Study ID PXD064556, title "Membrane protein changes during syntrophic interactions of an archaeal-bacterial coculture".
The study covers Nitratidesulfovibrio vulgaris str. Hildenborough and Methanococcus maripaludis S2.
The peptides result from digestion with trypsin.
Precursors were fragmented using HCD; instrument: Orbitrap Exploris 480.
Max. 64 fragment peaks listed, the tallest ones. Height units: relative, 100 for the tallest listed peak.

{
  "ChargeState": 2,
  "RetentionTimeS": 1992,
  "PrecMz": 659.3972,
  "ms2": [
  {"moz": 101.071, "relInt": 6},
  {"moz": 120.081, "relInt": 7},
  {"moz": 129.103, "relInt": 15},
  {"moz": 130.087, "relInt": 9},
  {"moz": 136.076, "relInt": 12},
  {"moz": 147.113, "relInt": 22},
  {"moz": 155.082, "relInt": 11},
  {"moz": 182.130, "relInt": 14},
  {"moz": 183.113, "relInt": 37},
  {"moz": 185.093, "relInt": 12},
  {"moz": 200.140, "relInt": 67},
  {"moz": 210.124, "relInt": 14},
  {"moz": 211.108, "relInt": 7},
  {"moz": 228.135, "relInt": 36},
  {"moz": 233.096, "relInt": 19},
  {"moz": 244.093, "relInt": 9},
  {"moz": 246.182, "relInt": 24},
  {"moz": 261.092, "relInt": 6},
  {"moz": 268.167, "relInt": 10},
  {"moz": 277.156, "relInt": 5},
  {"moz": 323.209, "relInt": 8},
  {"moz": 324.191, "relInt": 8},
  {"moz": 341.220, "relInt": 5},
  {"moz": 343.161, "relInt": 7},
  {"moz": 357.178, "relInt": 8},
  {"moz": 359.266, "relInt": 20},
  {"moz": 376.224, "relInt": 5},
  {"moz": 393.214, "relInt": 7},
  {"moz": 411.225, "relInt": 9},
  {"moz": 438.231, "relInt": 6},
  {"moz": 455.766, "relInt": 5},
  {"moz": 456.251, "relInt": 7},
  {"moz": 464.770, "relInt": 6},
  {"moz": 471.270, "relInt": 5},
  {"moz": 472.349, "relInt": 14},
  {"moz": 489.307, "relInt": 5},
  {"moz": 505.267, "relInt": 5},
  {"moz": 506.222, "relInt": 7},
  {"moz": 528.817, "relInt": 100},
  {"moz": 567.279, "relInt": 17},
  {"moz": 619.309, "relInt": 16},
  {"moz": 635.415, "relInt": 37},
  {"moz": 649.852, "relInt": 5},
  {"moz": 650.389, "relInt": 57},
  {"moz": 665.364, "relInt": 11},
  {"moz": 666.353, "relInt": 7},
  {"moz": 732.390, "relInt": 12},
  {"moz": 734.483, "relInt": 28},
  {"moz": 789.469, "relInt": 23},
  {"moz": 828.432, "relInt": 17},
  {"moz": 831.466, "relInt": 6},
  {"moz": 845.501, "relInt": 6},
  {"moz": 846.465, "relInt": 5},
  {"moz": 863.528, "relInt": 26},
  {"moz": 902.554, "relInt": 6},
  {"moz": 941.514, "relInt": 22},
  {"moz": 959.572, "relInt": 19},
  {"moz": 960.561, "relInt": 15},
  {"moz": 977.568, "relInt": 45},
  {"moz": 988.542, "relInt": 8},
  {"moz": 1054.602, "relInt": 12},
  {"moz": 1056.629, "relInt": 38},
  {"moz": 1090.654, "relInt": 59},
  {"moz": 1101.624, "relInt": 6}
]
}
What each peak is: y1 = 147.113; y2 = 246.182; y3 = 359.266; y4 = 472.349; y5 = 635.415; y6 = 734.483; y7 = 863.528; y8 = 977.568; y9 = 1090.654; b2 = 228.135; b3 = 341.220; y1-H2O = 129.103; y1-NH3 = 130.087; b2-H2O = 210.124; b2-NH3 = 211.108; b3-H2O = 323.209; b3-NH3 = 324.191; b5-NH3 = 567.279; b6-H2O = 665.364; b6-NH3 = 666.353; b7-H2O = 828.432; b8-H2O = 941.514; b9-H2O = 1054.602; a1 = 101.071; a2 = 200.140; parent-H2O++ = 650.389; int NE = 244.093; int YI = 277.156; int NEV = 343.161; int LNE = 357.178; int VYI = 376.224; int VYII = 489.307; int EVYI = 505.267; int NEVY = 506.222; imm. Y = 136.076
Ranked matches: {"QVLNEVYIIVK": "confident, 99%"}
PTMs: none | Theoretical neutral mass: 1316.7704 Da | Matched intensity: 61% | Order not fixed by the main ion series: Q1-V2
Likely interfering peptide: EMPGLMELIRK/2 at m/z 658.86, with b2 = 261.092; y6 = 789.469; y7 = 902.554; y8 = 959.572; y9 = 1056.629